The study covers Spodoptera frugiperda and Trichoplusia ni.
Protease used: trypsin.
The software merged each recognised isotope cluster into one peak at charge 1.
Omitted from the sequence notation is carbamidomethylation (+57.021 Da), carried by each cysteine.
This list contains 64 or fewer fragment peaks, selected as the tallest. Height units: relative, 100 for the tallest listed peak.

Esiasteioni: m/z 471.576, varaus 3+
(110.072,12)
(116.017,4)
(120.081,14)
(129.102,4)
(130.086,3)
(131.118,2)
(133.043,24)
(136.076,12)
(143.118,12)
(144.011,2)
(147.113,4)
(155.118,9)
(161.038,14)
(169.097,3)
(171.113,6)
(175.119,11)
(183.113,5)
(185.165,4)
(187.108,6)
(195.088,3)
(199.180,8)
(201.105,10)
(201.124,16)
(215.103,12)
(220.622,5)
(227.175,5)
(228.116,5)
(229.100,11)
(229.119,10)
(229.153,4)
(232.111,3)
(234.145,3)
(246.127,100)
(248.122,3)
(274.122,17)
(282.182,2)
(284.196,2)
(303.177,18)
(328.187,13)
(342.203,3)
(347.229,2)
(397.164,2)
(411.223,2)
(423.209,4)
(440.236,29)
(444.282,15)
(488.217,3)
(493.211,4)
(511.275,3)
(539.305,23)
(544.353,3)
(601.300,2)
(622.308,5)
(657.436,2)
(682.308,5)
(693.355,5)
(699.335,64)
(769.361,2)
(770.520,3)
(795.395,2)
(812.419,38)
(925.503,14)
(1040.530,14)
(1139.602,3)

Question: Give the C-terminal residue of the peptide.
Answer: R = arginine.

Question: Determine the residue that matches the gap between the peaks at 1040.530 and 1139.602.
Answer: gap=99.072; residue=valine (V); residue mass=99.068

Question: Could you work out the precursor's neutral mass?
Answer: The m/z less the proton mass (1.00728), all multiplied by 3, is 1411.706 Da.

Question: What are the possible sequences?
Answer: CIVDLLCVHGAR
Estimated probability: 0.99
Competing matches: nothing close

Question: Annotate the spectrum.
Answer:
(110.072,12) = H immonium
(116.017,4) = ?
(120.081,14) = ?
(129.102,4) = ?
(130.086,3) = ?
(131.118,2) = ?
(133.043,24) = a1
(136.076,12) = ?
(143.118,12) = ?
(144.011,2) = ?
(147.113,4) = ?
(155.118,9) = ?
(161.038,14) = ?
(169.097,3) = ?
(171.113,6) = ?
(175.119,11) = y1
(183.113,5) = ?
(185.165,4) = ?
(187.108,6) = internal-VD-CO
(195.088,3) = internal-HG
(199.180,8) = internal-LL-CO
(201.105,10) = ?
(201.124,16) = internal-DL-CO
(215.103,12) = internal-VD
(220.622,5) = y4++
(227.175,5) = internal-LL
(228.116,5) = ?
(229.100,11) = ?
(229.119,10) = internal-DL
(229.153,4) = ?
(232.111,3) = ?
(234.145,3) = ?
(246.127,100) = a2
(248.122,3) = ?
(274.122,17) = b2
(282.182,2) = ?
(284.196,2) = ?
(303.177,18) = y3
(328.187,13) = internal-IVD
(342.203,3) = internal-DLL
(347.229,2) = ?
(397.164,2) = internal-CVH
(411.223,2) = ?
(423.209,4) = y4-NH3
(440.236,29) = y4
(444.282,15) = ?
(488.217,3) = b4
(493.211,4) = ?
(511.275,3) = ?
(539.305,23) = y5
(544.353,3) = ?
(601.300,2) = b5
(622.308,5) = ?
(657.436,2) = ?
(682.308,5) = y6-NH3
(693.355,5) = ?
(699.335,64) = y6
(769.361,2) = ?
(770.520,3) = ?
(795.395,2) = y7-NH3
(812.419,38) = y7
(925.503,14) = y8
(1040.530,14) = y9
(1139.602,3) = y10

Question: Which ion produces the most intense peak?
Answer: Ion a2 is the peak at m/z 246.127: the first 2 residues (CI), charge 1+, minus CO.

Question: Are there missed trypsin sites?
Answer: No missed sites.